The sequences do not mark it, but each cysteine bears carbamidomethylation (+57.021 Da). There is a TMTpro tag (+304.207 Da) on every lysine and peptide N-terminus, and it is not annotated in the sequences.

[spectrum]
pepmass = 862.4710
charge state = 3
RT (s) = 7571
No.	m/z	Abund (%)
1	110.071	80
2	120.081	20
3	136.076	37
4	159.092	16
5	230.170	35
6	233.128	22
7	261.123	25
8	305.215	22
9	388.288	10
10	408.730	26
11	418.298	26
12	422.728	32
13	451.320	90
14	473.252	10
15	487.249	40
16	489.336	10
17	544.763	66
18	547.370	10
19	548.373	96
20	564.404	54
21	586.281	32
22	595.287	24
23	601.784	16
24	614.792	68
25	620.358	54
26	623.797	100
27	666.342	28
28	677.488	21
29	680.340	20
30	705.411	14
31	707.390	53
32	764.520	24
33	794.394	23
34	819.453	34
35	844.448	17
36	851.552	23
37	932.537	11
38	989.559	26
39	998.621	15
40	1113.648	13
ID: ISDSHEDTGILDFSSLLK, probability 0.99
Theoretical neutral mass: 2584.3881 Da
Mass error: +1.2 ppm
Organism: Homo sapiens
Stretches of unproven order: S2-D3
Interpreted peaks:
451.320: y1
564.404: y2
677.488: y3
764.520: y4
851.552: y5
998.621: y6
1113.648: y7
418.298: b1
620.358: b3
707.390: b4
844.448: b5
422.728: b5 2+
487.249: b6 2+
544.763: b7 2+
595.287: b8 2+
623.797: b9 2+
680.340: b10 2+
794.394: b12 2+
586.281: b8-H2O 2+
614.792: b9-H2O 2+
110.071: immonium H
120.081: immonium F
305.215: whole tag

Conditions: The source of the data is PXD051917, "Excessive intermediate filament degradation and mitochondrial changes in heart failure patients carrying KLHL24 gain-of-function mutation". The sample derives from Homo sapiens. Digestion of the proteins employed trypsin. For these measurements the instrument was Orbitrap Exploris 480 and fragmentation was done by HCD.